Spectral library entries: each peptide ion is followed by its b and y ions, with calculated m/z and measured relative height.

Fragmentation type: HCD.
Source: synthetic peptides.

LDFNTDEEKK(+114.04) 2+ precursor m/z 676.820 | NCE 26
229.12 = 63 <b2>; 261.16 = 34 <y1>; 376.19 = 26 <b3>; 389.25 = 26 <y2>; 489.23 = 10 <y7(2+)>;
490.23 = 25 <b4>; 518.29 = 25 <y3>; 562.76 = 80 <y8(2+)>; 591.28 = 15 <b5>; 620.28 = 39 <y9(2+)>;
647.34 = 34 <y4>; 706.30 = 8 <b6>; 762.36 = 82 <y5>; 835.35 = 6 <b7>; 863.41 = 100 <y6>;
964.39 = 5 <b8>; 977.45 = 94 <y7>; 1092.48 = 6 <b9>; 1124.52 = 47 <y8>; 1239.55 = 30 <y9>

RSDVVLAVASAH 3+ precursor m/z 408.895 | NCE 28
156.08 = 31 <y1>; 227.11 = 10 <y2>; 242.63 = 6 <y5(2+)>; 279.16 = 3 <b5(2+)>; 314.15 = 14 <y3>;
335.70 = 7 <b6(2+)>; 359.17 = 14 <b3>; 371.22 = 4 <b7(2+)>; 385.18 = 47 <y4>; 458.24 = 52 <b4>;
484.25 = 38 <y5>; 555.29 = 43 <y6>; 557.30 = 100 <b5>; 668.37 = 17 <y7>; 670.39 = 40 <b6>;
741.43 = 30 <b7>; 840.49 = 2 <b8>

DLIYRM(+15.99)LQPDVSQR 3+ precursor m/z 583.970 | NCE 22
229.12 = 32 <b2>; 342.20 = 13 <b3>; 351.18 = 42 <y6(2+)>; 390.21 = 4 <y3>; 404.70 = 4 <b6(2+)>;
461.25 = 5 <b7(2+)>; 489.28 = 7 <y4>; 505.27 = 1 <b4>; 525.28 = 22 <b8(2+)>; 604.30 = 4 <y5>;
623.32 = 7 <y10(2+)>; 661.37 = 1 <b5>; 701.36 = 100 <y6>; 704.85 = 47 <y11(2+)>; 761.40 = 33 <y12(2+)>;
808.40 = 4 <b6>; 829.42 = 3 <y7>; 921.49 = 8 <b7>; 1049.54 = 12 <b8>

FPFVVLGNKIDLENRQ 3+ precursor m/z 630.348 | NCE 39
147.08 = 5 <y1>; 245.13 = 100 <b2>; 303.18 = 4 <y2>; 392.20 = 15 <b3>; 417.22 = 29 <y3>;
491.27 = 7 <b4>; 546.26 = 15 <y4>; 565.30 = 2 <y9(2+)>; 590.33 = 3 <b5>; 593.81 = 6 <y10(2+)>;
650.35 = 9 <y11(2+)>; 659.35 = 41 <y5>; 699.89 = 7 <y12(2+)>; 749.42 = 5 <y13(2+)>; 774.37 = 63 <y6>;
822.96 = 3 <y14(2+)>; 887.46 = 35 <y7>; 1015.55 = 7 <y8>; 1129.60 = 4 <y9>; 1186.62 = 19 <y10>;
1299.70 = 10 <y11>; 1398.77 = 5 <y12>

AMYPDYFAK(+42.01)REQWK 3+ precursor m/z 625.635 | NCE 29
147.11 = 3 <y1>; 203.08 = 20 <b2>; 333.19 = 5 <y2>; 366.15 = 3 <b3>; 461.25 = 2 <y3>;
567.81 = 3 <y8(2+)>; 590.29 = 2 <y4>; 649.34 = 19 <y9(2+)>; 706.85 = 14 <y10(2+)>; 746.39 = 4 <y5>;
755.38 = 100 <y11(2+)>; 836.91 = 43 <y12(2+)>; 902.43 = 2 <y13(2+)>; 916.50 = 2 <y6>; 987.54 = 3 <y7>;
1134.61 = 3 <y8>; 1297.67 = 2 <y9>; 1412.70 = 1 <y10>

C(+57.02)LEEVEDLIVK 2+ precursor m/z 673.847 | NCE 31
147.11 = 27 <y1>; 246.18 = 27 <y2>; 274.12 = 80 <b2>; 359.27 = 16 <y3>; 403.16 = 37 <b3>;
472.35 = 14 <y4>; 532.21 = 7 <b4>; 587.38 = 16 <y5>; 716.42 = 39 <y6>; 815.49 = 35 <y7>;
944.53 = 49 <y8>; 1073.57 = 100 <y9>

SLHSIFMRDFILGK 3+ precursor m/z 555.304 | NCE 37
147.11 = 46 <y1>; 201.12 = 15 <b2>; 204.13 = 100 <y2>; 317.22 = 35 <y3>; 338.18 = 38 <b3>;
425.21 = 10 <b4>; 430.30 = 5 <y4>; 486.76 = 2 <b8(2+)>; 490.27 = 1 <y8(2+)>; 538.30 = 3 <b5>;
544.27 = 28 <b9(2+)>; 563.81 = 5 <y9(2+)>; 617.81 = 18 <b10(2+)>; 620.35 = 8 <y10(2+)>; 663.87 = 23 <y11(2+)>;
685.37 = 3 <b6>; 692.40 = 3 <y6>; 732.40 = 12 <y12(2+)>; 848.50 = 2 <y7>; 979.54 = 5 <y8>;
1087.54 = 6 <b9>; 1126.61 = 15 <y9>; 1234.60 = 7 <b10>; 1239.69 = 7 <y10>; 1326.72 = 10 <y11>;
1347.69 = 2 <b11>

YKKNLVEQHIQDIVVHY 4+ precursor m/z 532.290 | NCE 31
182.08 = 18 <y1>; 259.14 = 6 <y4(2+)>; 292.17 = 12 <b2>; 315.68 = 9 <y5(2+)>; 319.14 = 100 <y2>;
324.20 = 9 <b5(2+)>; 373.73 = 32 <b6(2+)>; 380.88 = 9 <b9(3+)>; 418.21 = 32 <y3>; 438.25 = 3 <b7(2+)>;
461.26 = 18 <b11(3+)>; 493.77 = 9 <y8(2+)>; 493.92 = 9 <y12(3+)>; 499.60 = 44 <b12(3+)>; 502.28 = 6 <b8(2+)>;
517.28 = 50 <y4>; 534.30 = 9 <b4>; 537.29 = 3 <b13(3+)>; 562.30 = 26 <y9(2+)>; 570.32 = 3 <b14(3+)>;
570.81 = 68 <b9(2+)>; 603.34 = 9 <b15(3+)>; 612.33 = 18 <y15(3+)>; 626.33 = 15 <y10(2+)>; 627.35 = 21 <b10(2+)>;
630.36 = 24 <y5>; 647.39 = 15 <b5>; 655.03 = 29 <y16(3+)>; 690.85 = 68 <y11(2+)>; 740.38 = 26 <y12(2+)>;
745.39 = 26 <y6>; 748.90 = 53 <b12(2+)>; 796.93 = 6 <y13(2+)>; 805.44 = 35 <b13(2+)>; 854.97 = 32 <b14(2+)>;
873.45 = 21 <y7>; 904.51 = 6 <b15(2+)>; 986.53 = 12 <y8>

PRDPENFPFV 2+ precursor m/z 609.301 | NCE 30
118.09 = 4 <y1>; 254.16 = 6 <b2>; 265.15 = 16 <y2>; 355.17 = 10 <b6(2+)>; 362.21 = 63 <y3>;
369.19 = 7 <b3>; 428.70 = 21 <b7(2+)>; 466.24 = 1 <b4>; 477.23 = 28 <b8(2+)>; 509.28 = 6 <y4>;
550.76 = 3 <b9(2+)>; 595.28 = 9 <b5>; 709.33 = 36 <b6>; 856.39 = 100 <b7>; 1100.52 = 7 <b9>

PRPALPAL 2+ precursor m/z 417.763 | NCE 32
132.10 = 15 <y1>; 203.14 = 4 <y2>; 211.63 = 1 <b4(2+)>; 254.16 = 12 <b2>; 268.17 = 5 <b5(2+)>;
300.19 = 16 <y3>; 316.70 = 11 <b6(2+)>; 352.22 = 1 <b7(2+)>; 422.25 = 16 <b4>; 535.34 = 100 <b5>;
703.42 = 19 <b7>

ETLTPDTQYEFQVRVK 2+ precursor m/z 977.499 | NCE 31
147.11 = 3 <y1>; 231.10 = 27 <b2>; 246.18 = 3 <y2>; 344.18 = 22 <b3>; 402.28 = 20 <y3>;
445.23 = 24 <b4>; 501.35 = 12 <y4>; 598.82 = 2 <y9(2+)>; 629.41 = 13 <y5>; 649.35 = 16 <y10(2+)>;
706.86 = 4 <y11(2+)>; 755.39 = 91 <y12(2+)>; 776.48 = 24 <y6>; 805.91 = 28 <y13(2+)>; 862.45 = 4 <y14(2+)>;
905.52 = 21 <y7>; 912.98 = 2 <y15(2+)>; 1068.58 = 30 <y8>; 1196.64 = 15 <y9>; 1297.69 = 27 <y10>;
1412.72 = 9 <y11>; 1509.77 = 100 <y12>; 1610.82 = 7 <y13>

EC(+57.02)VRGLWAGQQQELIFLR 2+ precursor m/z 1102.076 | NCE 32
175.12 = 100 <y1>; 661.44 = 50 <y5>; 1037.55 = 100 <y17(2+)>; 1231.68 = 50 <y10>; 1302.72 = 50 <y11>;
1488.80 = 50 <y12>; 1658.90 = 50 <y14>

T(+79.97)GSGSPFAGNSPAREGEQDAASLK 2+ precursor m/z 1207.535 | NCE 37
147.11 = 63 <y1>; 260.20 = 63 <y2>; 347.23 = 100 <y3>; 418.27 = 56 <y4>; 489.30 = 83 <y5>;
604.33 = 32 <y6>; 732.39 = 19 <y7>; 815.40 = 16 <y16(2+)>; 972.97 = 94 <y19(2+)>; 1045.00 = 36 <y21(2+)>;
1117.03 = 33 <y23(2+)>; 1371.69 = 51 <y13>; 1458.72 = 36 <y14>; 1629.78 = 44 <y16>; 1700.82 = 25 <y17>